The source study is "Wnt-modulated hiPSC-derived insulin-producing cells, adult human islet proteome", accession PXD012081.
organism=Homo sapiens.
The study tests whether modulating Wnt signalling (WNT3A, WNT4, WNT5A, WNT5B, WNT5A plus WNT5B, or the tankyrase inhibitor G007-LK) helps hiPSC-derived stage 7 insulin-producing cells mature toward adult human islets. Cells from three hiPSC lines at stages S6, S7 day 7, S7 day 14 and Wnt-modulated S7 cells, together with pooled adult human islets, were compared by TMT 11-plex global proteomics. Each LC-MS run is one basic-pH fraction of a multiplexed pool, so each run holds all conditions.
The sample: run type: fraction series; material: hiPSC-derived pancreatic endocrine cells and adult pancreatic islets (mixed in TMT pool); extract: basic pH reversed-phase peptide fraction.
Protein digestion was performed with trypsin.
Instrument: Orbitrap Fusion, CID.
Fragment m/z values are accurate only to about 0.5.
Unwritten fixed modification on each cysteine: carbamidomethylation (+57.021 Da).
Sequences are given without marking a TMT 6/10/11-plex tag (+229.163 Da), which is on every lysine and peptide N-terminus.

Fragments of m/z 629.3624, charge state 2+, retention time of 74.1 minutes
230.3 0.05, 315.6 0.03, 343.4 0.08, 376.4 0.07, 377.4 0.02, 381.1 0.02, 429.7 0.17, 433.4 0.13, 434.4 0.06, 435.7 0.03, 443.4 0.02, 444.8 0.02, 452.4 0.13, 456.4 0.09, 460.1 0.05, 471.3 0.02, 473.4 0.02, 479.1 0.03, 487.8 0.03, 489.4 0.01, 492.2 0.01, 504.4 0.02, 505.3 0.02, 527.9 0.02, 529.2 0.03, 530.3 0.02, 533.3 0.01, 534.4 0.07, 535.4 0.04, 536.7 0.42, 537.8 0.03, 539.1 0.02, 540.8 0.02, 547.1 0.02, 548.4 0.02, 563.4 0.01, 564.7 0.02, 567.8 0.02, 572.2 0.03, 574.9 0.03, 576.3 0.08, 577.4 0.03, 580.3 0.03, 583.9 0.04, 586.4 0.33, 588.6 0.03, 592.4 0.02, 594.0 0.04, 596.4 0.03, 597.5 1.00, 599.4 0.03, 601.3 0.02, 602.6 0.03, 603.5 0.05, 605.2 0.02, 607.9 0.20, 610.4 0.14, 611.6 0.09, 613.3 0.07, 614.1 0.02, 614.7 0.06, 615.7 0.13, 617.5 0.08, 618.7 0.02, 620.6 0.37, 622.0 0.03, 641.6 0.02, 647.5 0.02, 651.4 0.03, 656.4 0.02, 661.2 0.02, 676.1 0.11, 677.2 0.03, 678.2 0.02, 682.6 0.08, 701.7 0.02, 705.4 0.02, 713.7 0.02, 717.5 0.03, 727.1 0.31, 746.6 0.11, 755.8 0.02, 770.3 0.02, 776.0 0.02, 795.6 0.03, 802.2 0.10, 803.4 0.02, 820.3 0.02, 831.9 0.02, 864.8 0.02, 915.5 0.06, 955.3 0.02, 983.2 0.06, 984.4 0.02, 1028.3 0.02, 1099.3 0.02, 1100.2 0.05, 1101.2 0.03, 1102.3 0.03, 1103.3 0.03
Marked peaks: prec-H2O²⁺ at 620.6, y6 at 802.2, b2 at 456.4, y4 at 576.3, b4 at 682.6, b1 at 343.4, y7 at 915.5, b5 at 795.6, y4 isotope at 577.4, y6 isotope at 803.4
Call: LLPELCQR [0.90]
Formula: C52[13C]4H97N14[15N]O15S | Monoisotopic mass: 1256.7114 Da | Precursor mass error: -0.9 ppm | Intensity explained: 15% | Bonds covered: 4 of 7 | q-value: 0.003 | Protein's organism: Homo sapiens | Observed mass: 1256.710 Da | Stretches of unproven order: P3-E4, C6-R8